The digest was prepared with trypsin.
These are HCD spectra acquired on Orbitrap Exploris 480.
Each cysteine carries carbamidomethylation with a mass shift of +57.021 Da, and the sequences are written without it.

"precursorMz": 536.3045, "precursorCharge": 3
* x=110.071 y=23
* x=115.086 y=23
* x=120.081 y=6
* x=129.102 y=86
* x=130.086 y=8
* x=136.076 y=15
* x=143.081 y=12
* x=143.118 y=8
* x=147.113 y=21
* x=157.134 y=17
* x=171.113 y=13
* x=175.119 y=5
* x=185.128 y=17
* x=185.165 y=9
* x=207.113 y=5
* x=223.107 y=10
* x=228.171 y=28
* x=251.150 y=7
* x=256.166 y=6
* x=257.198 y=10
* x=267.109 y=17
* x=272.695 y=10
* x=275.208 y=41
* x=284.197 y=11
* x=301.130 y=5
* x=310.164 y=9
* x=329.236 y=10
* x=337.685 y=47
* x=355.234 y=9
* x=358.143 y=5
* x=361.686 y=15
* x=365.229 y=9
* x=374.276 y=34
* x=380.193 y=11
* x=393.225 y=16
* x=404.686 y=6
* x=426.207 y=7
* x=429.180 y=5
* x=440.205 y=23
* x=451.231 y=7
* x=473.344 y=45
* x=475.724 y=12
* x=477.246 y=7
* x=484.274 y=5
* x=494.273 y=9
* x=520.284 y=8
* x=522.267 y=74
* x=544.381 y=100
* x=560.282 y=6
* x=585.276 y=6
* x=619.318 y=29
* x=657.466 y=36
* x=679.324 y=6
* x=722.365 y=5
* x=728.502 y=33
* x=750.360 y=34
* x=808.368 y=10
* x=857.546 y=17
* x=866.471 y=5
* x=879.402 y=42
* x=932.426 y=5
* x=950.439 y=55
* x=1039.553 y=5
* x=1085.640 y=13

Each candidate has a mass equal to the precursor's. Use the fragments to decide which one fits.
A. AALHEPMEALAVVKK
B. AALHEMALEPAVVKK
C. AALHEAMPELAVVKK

Answer: A, AALHEPMEALAVVKK. A count of matched b and y ions gives 22 for A, 11 for B and 15 for C.

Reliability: high
Identified fragments: immonium H at 110.071; a2+ at 115.086; y1-H2O+ at 129.102; y1-NH3+ at 130.086; b2+ at 143.081; internal AV-CO at 143.118; y1+ at 147.113; internal AL-CO at 157.134; internal AV at 171.113; internal AL at 185.128; a3+ at 228.171; internal LH at 251.150; b3+ at 256.166; y2-H2O+ at 257.198; internal HE at 267.109; y5++ at 272.695; y2+ at 275.208; internal LAV at 284.197; b6++ at 310.164; y6++ at 329.236; internal ALAV at 355.234; internal EPM at 358.143; a4+ at 365.229; y3+ at 374.276; internal LHE at 380.193; b4+ at 393.225; internal PMEA at 429.180; b8++ at 440.205; internal ALHE at 451.231; y4+ at 473.344; b9++ at 475.724; internal LHEP at 477.246; a5+ at 494.273; b5+ at 522.267; y5+ at 544.381; b6+ at 619.318; y6+ at 657.466; a7+ at 722.365; y7+ at 728.502; b7+ at 750.360; y8+ at 857.546; b8+ at 879.402; b9-H2O+ at 932.426; b9+ at 950.439; y10+ at 1085.640